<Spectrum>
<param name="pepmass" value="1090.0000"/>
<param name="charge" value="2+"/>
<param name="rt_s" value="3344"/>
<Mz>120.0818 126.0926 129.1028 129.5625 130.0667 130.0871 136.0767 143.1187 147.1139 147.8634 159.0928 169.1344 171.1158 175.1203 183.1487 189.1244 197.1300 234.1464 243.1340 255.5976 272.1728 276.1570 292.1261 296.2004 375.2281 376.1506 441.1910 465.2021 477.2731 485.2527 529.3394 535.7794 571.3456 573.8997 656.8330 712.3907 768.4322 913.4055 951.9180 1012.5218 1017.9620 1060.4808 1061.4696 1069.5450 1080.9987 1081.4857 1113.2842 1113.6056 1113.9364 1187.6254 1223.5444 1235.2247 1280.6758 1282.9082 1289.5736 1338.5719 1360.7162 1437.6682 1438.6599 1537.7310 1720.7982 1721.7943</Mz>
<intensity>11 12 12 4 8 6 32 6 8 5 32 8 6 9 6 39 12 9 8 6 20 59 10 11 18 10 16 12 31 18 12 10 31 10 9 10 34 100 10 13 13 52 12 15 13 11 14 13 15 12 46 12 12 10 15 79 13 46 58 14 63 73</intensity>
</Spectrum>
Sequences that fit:
- WAGGSPSVVDYFPSEDFYR (high)
PTMs: none
Chemical formula: C102H135N23O31
Theoretical neutral mass: 2177.9694 Da
Mass error: +7.3 ppm
Explained intensity: 43%
Backbone bonds with an ion: 7 of 18
From protein: Arginyl-tRNA--protein transferase 1 (ATE1, O95260)
Species: Homo sapiens
Order not fixed by the main ion series: W1-S5, P6-V9, P13-D16, F17-Y18
Fragment assignments: F immonium = 120.0818; Y immonium = 136.0767; W immonium = 159.0928; y1 = 175.1203; b5-H2O = 441.1910; y3 = 485.2527; y7 = 913.4055; y8 = 1060.4808; precursor-H2O^2 = 1080.9987; precursor-NH3^2 = 1081.4857; y9 = 1223.5444; y10 = 1338.5719; y14 = 1720.7982; y14 isotope = 1721.7943

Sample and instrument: Source organism: Homo sapiens. Precursors were fragmented using HCD.